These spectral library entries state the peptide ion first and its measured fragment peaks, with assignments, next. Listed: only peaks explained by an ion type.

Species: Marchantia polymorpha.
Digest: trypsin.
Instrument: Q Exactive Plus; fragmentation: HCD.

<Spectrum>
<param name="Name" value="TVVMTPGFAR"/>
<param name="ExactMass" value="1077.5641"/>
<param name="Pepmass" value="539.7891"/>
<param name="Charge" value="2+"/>
<m_z>878.452 861.420 860.441 779.385 761.367 648.344 631.314 547.297 530.272 450.242 430.724 381.188 332.163 324.674 315.670 300.191 274.152 233.093 231.115 203.121 201.123 199.144 183.112 175.118 173.128 171.149 158.092 120.081 104.053</m_z>
<intensity>69 3 3 42 3 25 3 41 6 3 3 2 4 5 5 16 7 2 10 7 64 15 18 21 100 31 2 4 3</intensity>
<ann>"y8" "y8-NH3" "y8-H2O" "y7" "y7-H2O" "y6" "y6-NH3" "y5" "y5-NH3" "y4" "y8-H2O^2" "y7-H2O^2" "int. VMT" "y6^2" "y6-H2O^2" "b3" "y5^2" "int. MT" "int. VM" "int. VM-CO" "b2" "int. VV" "b2-H2O" "y1" "a2" "int. VV-CO" "y1-NH3" "immonium F" "immonium M"</ann>
</Spectrum>
ID confidence: near certain, 99%

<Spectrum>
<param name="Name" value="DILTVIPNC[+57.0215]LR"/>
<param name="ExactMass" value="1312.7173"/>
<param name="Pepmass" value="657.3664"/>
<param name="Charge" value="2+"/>
<m_z>1085.608 1067.602 972.526 871.478 772.410 755.389 659.327 648.360 642.300 637.389 562.271 542.317 534.303 524.306 514.321 485.217 448.231 443.249 425.238 386.708 372.131 342.201 330.166 324.189 314.206 310.211 288.200 229.117 227.173 215.138 213.158 201.123 199.179 197.128 187.143 185.165 175.118</m_z>
<intensity>12 2 41 34 57 3 100 2 7 2 2 4 2 24 1 2 1 11 33 2 1 13 5 1 5 2 1 46 1 7 1 50 2 6 4 2 6</intensity>
<ann>"y9" "y9-H2O" "y8" "y7" "y6" "y6-NH3" "y5" "precursor-H2O^2" "y5-NH3" "b6-H2O" "y4" "b5" "y9-H2O^2" "b5-H2O" "a5" "int. IPNC[+57.0215]" "y3" "b4" "b4-H2O" "y6^2" "int. PNC[+57.0215]" "b3" "y5^2" "b3-H2O" "a3" "int. VIP" "y2" "b2" "int. IL" "int. LT" "int. VI" "a2" "int. IL-CO" "int. LT-H2O" "int. LT-CO" "int. VI-CO" "y1"</ann>
</Spectrum>
ID confidence: near certain, 99%

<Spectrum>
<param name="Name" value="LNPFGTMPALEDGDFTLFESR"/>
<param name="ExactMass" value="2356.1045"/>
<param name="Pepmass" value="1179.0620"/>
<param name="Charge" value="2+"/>
<m_z>1885.859 1828.833 1727.790 1596.751 1578.743 1499.693 1428.659 1315.574 1186.530 1071.506 1065.492 1056.487 899.456 864.399 798.877 761.361 752.389 744.340 743.351 733.369 651.346 630.317 612.312 538.261 534.236 529.275 512.248 403.196 391.191 359.171 325.185 302.149 262.150 245.127 228.133 217.133 175.118 120.080</m_z>
<intensity>10 6 13 100 3 5 8 13 10 17 31 9 10 3 8 13 4 10 11 2 4 6 4 7 11 2 4 12 5 5 3 9 9 8 13 11 4 3</intensity>
<ann>"y17" "y16" "y15" "y14" "y14-H2O" "y13" "y12" "y11" "y10" "y9" "y19^2" "y19-H2O^2" "y7" "y15^2" "y14^2" "b7" "y6" "b7-NH3" "b7-H2O" "a7" "y5" "b6" "b6-H2O" "y4" "int. PFGTM" "b5" "b5-NH3" "int. PFGT" "y3" "int. NPF" "b3" "int. PFG" "y2" "int. PF" "b2" "int. PF-CO" "y1" "immonium F"</ann>
</Spectrum>
ID confidence: near certain, 99%

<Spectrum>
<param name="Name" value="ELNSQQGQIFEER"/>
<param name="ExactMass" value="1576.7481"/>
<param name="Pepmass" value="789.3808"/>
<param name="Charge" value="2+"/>
<m_z>1335.622 1221.582 1204.547 1134.546 1117.521 1006.491 989.472 878.434 861.400 821.415 739.331 693.354 683.304 682.311 659.307 580.271 572.268 559.264 558.773 554.257 458.199 444.209 433.202 426.199 357.174 339.165 330.139 314.145 312.130 304.160 257.125 243.132 228.133 225.122 216.097 215.138 202.082 184.070 175.118 174.087 102.055 101.071</m_z>
<intensity>22 38 4 25 9 71 19 100 5 14 6 33 10 6 4 55 5 3 6 8 3 4 28 18 9 28 7 4 5 33 4 19 5 18 8 37 8 3 23 4 5 10</intensity>
<ann>"y11" "y10" "y10-NH3" "y9" "y9-NH3" "y8" "y8-NH3" "y7" "y7-NH3" "y6" "b7-H2O" "y5" "b6-NH3" "b6-H2O" "y11-H2O^2" "y4" "b5" "y9-NH3^2" "y9-H2O^2" "b5-H2O" "int. NSQQ" "b4" "y3" "b4-H2O" "b3" "b3-H2O" "int. NSQ" "int. QQG" "int. NSQ-H2O" "y2" "int. QQ" "b2" "int. LN" "b2-H2O" "int. SQ" "a2" "int. NS" "int. NS-H2O" "y1" "int. NS-CO" "a1" "immonium Q"</ann>
</Spectrum>
ID confidence: near certain, 99%

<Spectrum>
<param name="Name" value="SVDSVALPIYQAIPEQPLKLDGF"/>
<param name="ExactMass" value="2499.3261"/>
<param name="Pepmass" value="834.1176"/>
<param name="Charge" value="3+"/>
<m_z>1256.684 1244.643 1143.600 1125.582 917.511 914.984 900.479 882.491 789.448 693.389 686.386 672.353 654.343 579.311 573.301 572.304 567.349 565.297 563.792 559.267 541.260 502.263 488.233 476.251 470.223 460.237 452.323 452.212 389.165 374.207 373.170 371.155 363.163 355.159 339.237 302.133 292.128 284.122 227.102 223.107 211.143 199.106 187.107 183.148 166.086 159.112 136.075 120.080 101.071</m_z>
<intensity>8 8 100 7 5 5 13 7 47 13 33 13 12 15 53 42 8 8 5 14 22 24 8 7 20 5 6 14 10 11 13 17 12 32 16 22 15 11 20 11 17 8 29 14 13 43 15 13 8</intensity>
<ann>"y11" "b12" "y10" "y10-H2O" "y8" "y16^2" "y8-NH3" "b9" "y7" "int. PEQPLK" "int. PIYQAI" "b7" "b7-H2O" "y5" "int. PIYQA" "y10^2" "int. PLKLD" "int. PEQPL" "y10-NH3^2" "b6" "b6-H2O" "int. PIYQ" "b5" "int. IYQA" "b5-H2O" "a5" "int. PLKL" "int. PEQP" "b4" "int. PIY" "int. DSVA" "b4-H2O" "int. YQA" "int. PEQ" "int. PLK" "b3" "int. YQ" "b3-H2O" "int. PE" "y2" "int. LP" "int. PE-CO" "b2" "int. LP-CO" "y1" "a2" "immonium Y" "immonium F" "immonium Q"</ann>
</Spectrum>
ID confidence: near certain, 99%

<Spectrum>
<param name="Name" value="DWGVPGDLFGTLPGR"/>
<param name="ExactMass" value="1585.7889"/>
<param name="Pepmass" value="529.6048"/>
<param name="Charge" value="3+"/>
<m_z>860.502 840.383 747.410 729.401 600.347 582.333 565.299 556.299 543.324 458.202 442.277 430.207 383.192 359.134 329.192 312.166 302.111 291.669 274.118 270.107 175.119 165.100 120.081</m_z>
<intensity>8 10 40 18 84 15 13 19 22 17 19 13 20 52 60 19 26 6 34 58 13 6 100</intensity>
<ann>"y8" "b8" "y7" "y7-H2O" "y6" "y6-H2O" "y11^2" "y11-H2O^2" "y5" "b4" "y4" "a4" "int. PGDL" "b3" "y3" "y3-NH3" "b2" "y6-H2O^2" "a2" "int. PGD" "y1" "y3^2" "immonium F"</ann>
</Spectrum>
ID confidence: near certain, 99%